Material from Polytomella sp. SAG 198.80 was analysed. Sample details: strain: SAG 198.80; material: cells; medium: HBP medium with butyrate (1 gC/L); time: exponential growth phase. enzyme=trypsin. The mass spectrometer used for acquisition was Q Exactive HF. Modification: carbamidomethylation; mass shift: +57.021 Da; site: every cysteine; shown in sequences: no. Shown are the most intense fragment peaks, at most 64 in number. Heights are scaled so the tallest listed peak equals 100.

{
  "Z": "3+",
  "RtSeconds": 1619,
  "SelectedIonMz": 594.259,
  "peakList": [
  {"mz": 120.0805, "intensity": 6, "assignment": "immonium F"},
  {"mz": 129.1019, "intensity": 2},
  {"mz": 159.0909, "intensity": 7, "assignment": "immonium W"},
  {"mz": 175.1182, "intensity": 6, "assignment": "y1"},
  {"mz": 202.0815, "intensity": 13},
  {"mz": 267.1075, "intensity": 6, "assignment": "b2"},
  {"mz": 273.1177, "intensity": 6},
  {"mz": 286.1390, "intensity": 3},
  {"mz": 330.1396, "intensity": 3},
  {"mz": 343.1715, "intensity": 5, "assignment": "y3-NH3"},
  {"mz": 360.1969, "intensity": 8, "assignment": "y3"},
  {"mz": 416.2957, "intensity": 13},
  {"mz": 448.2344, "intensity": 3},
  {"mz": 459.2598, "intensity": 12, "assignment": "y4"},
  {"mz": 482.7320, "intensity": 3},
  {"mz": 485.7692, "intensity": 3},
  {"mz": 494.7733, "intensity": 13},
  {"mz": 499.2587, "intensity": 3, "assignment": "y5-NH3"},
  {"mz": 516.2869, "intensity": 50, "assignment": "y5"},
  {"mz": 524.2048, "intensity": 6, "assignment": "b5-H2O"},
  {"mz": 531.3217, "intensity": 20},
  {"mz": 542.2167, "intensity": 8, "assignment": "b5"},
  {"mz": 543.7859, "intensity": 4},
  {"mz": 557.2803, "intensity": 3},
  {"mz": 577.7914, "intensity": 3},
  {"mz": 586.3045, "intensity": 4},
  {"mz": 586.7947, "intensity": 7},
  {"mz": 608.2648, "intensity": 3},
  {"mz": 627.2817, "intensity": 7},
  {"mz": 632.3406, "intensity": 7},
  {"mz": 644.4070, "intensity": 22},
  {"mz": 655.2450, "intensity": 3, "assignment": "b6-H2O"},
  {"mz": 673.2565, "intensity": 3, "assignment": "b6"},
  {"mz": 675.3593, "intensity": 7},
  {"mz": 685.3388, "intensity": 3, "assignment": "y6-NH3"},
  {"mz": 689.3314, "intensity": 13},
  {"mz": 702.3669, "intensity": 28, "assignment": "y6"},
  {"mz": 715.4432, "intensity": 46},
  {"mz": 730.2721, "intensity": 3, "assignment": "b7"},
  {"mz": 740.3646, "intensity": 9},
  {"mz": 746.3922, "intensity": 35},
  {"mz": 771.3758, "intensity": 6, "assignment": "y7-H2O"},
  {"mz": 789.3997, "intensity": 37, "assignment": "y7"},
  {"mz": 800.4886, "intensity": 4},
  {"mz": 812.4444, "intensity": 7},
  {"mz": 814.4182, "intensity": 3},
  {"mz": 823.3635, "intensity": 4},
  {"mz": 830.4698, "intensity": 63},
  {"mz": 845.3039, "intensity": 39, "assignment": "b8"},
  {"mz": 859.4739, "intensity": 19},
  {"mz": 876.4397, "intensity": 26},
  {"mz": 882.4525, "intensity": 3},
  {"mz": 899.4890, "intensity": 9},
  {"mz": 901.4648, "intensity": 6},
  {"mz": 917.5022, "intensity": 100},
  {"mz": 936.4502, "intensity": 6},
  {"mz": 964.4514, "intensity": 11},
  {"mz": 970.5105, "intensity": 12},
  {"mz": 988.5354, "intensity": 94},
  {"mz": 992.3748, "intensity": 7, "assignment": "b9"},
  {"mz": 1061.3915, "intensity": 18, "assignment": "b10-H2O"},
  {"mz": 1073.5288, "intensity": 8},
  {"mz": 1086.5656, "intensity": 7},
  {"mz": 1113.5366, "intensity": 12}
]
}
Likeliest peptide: HETSSMGDFSWGVANR, probability 99%
Chemical formula: C75H109N23O26S
Calculated monoisotopic mass: 1779.7635 Da
Share of listed intensity explained: 29%
Source protein: Glutamine synthetase (PPAR00522_LOCUS9439, A0A7S0YJ23)
Neutral mass: 1779.755 Da
Stretches of unproven order: H1-E2, T3-S5, A14-N15